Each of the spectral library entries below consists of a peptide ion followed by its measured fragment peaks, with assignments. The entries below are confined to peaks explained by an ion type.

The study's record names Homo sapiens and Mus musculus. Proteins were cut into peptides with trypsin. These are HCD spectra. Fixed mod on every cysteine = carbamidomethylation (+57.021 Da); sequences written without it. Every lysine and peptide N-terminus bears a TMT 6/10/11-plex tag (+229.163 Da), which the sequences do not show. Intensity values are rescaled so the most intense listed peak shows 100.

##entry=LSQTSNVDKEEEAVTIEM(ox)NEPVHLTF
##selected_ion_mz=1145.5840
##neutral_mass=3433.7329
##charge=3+
# M/Z;Abund;assignment
110.071;100;immonium H
223.155;52;internal-HL-28
230.170;92;whole tag
251.150;98;internal-HL
315.258;30;a(1)
334.187;40;internal-PVH
343.254;42;b(1)
430.285;20;b(2)
499.265;21;y(4)-18
517.276;34;y(4)
558.342;16;b(3)
659.390;17;b(4)
713.396;16;y(6)
716.411;15;b(9)^2
746.420;15;b(5)
780.932;21;b(10)^2
845.454;24;b(11)^2
845.954;32;b(11)^2 iso1
860.459;22;b(6)
909.976;38;b(12)^2
910.476;64;b(12)^2 iso1
945.494;56;b(13)^2
945.995;90;b(13)^2 iso1
959.526;18;b(7)
995.028;60;b(14)^2
995.529;100;b(14)^2 iso1
1036.543;38;b(15)-18^2
1037.047;63;b(15)-17^2
1045.550;47;b(15)^2
1046.052;82;b(15)^2 iso1
1074.560;43;b(8)
1093.589;30;b(16)-17^2
1166.618;27;b(17)^2
1167.114;63;b(17)^2 iso1
//
Assignment confidence: 99%